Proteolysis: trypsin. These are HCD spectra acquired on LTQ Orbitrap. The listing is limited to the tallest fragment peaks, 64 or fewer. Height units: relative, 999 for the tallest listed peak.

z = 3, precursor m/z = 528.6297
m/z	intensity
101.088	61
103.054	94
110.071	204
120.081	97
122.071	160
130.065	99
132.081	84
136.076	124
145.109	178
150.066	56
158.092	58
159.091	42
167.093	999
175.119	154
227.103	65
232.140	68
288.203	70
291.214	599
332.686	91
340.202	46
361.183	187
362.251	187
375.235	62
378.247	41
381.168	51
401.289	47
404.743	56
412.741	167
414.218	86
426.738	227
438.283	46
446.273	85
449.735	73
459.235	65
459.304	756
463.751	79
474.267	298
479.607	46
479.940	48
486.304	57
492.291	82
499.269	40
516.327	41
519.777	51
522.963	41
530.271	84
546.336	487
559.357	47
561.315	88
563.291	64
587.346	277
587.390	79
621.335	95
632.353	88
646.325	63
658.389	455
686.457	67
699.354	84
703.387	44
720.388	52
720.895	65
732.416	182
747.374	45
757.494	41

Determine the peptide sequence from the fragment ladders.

The precursor ion at m/z 528.6297 carries charge 3+, so its neutral mass is 1582.867 Da.

We read the y series from the C-terminus, starting from water plus a proton (19.018):
y1 291.214: +272.196 = K(+144.10)
y2 362.251: +71.037 = A
y3 459.304: +97.053 = P
y4 546.336: +87.032 = S
y5 732.416: +186.080 = W
Delta (MH+ - last y): 851.46 = an unread stretch

b ions: N-terminus first, starting mass one proton (1.007):
b1 232.140: +231.133 = S with the terminal +144.10
b2 361.183: +129.043 = E
b3 474.267: +113.084 = L/I
b4 587.346: +113.079 = L/I
b5 658.389: +71.043 = A

Across the two ladders, b 658.389 to the complement of y 732.416: 194.08 = H(+57.02)

The spectrum matches (+144.10)-SEILAH(+57.02)WSPAK(+144.10), whose calculated mass is 1582.871 Da. Caveat: nothing in these steps tells L from I.

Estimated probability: 90%
Interpreted peaks: immonium H 110.071 | cleaved tag 145.109 | immonium W 159.091 | b1 232.140 | y1 291.214 | b2 361.183 | y2 362.251 | internal H(+57.02)W 381.168 | b6^2 426.738 | a3 446.273 | y3 459.304 | y6^2 463.751 | b3 474.267 | internal ILAH(+57.02) 492.291 | y7^2 499.269 | b7^2 519.777 | y4 546.336 | a4 559.357 | b8^2 563.291 | b4 587.346 | b5 658.389 | y5 732.416